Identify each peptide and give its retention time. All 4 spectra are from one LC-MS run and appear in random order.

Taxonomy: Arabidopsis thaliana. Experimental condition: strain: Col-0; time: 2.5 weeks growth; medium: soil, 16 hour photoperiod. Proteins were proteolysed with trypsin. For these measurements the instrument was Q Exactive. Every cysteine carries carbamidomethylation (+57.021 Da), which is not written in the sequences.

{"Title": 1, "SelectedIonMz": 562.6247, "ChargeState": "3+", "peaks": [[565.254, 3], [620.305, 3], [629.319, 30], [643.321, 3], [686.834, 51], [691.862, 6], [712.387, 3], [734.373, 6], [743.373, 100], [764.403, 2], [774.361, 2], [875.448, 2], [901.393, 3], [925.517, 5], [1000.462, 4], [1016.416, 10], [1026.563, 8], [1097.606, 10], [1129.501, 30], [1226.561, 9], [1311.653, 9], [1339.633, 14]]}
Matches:
1. TVIDCATGRPEEPIK | 0.99
Marked peaks: 712.387 is y6, 925.517 is y8, 1026.563 is y9, 1097.606 is y10, 629.319 is y11^2+, 686.834 is y12^2+, 743.373 is y13^2+, 734.373 is y13-18^2+
RT (min): 27.6

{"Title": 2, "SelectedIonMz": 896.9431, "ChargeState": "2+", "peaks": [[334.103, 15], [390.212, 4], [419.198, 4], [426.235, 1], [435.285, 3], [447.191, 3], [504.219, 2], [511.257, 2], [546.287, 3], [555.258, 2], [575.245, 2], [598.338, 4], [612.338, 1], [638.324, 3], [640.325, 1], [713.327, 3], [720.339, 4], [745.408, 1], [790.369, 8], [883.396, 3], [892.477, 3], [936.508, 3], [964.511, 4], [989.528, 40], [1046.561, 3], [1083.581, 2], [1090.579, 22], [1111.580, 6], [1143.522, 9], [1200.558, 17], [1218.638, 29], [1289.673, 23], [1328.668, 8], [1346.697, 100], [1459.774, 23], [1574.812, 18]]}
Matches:
1. M[Oxidation]ADIGAQTPFFYIFR | 0.99
Marked peaks: 598.338 is y4, 745.408 is y5, 892.477 is y6, 989.528 is y7, 1090.579 is y8, 1218.638 is y9, 1289.673 is y10, 1346.697 is y11, 1459.774 is y12, 1574.812 is y13, 447.191 is b4, 504.219 is b5, 575.245 is b6, 511.257 is b6-64, 883.396 is b9-18, 419.198 is a4
RT (min): 46.2

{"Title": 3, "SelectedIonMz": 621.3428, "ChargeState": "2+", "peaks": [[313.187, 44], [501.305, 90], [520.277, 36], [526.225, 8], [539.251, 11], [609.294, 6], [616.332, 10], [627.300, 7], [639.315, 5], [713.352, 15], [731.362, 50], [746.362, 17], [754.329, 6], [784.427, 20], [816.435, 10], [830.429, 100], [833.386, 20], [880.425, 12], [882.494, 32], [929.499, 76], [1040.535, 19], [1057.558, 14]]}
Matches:
1. LAQVVS[Formyl]DPSLGK | 0.90
Marked peaks: 501.305 is y5, 616.332 is y6, 731.362 is y7, 830.429 is y8, 929.499 is y9, 1057.558 is y10, 313.187 is b3, 713.352 is y7-18, 1040.535 is y10-17, 520.277 is y10-18^2+
RT (min): 30.7

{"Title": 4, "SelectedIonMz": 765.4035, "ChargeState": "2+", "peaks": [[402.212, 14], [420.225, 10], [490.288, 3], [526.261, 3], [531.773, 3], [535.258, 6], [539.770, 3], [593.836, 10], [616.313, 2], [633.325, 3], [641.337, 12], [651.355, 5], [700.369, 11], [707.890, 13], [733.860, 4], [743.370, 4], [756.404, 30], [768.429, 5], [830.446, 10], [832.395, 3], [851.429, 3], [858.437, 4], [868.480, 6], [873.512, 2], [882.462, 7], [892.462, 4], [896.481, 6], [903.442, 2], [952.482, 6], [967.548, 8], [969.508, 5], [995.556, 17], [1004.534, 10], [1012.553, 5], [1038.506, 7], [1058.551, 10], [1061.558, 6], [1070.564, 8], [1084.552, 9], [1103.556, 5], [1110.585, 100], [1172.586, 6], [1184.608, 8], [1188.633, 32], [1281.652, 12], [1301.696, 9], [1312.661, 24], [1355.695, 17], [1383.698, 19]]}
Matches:
1. DLDTVRPVVDW[Oxidation]AK | 0.90
Marked peaks: 420.225 is y3, 535.258 is y4, 830.446 is y7, 593.836 is y10^2+, 1301.696 is y11, 651.355 is y11^2+, 707.890 is y12^2+, 700.369 is b6, 896.481 is b8, 995.556 is b9, 1110.585 is b10, 1312.661 is b11, 1383.698 is b12, 616.313 is y5-18, 969.508 is y8-17, 526.261 is b5-18, 1355.695 is a12, 756.404 is precursor-18^2+
RT (min): 31.4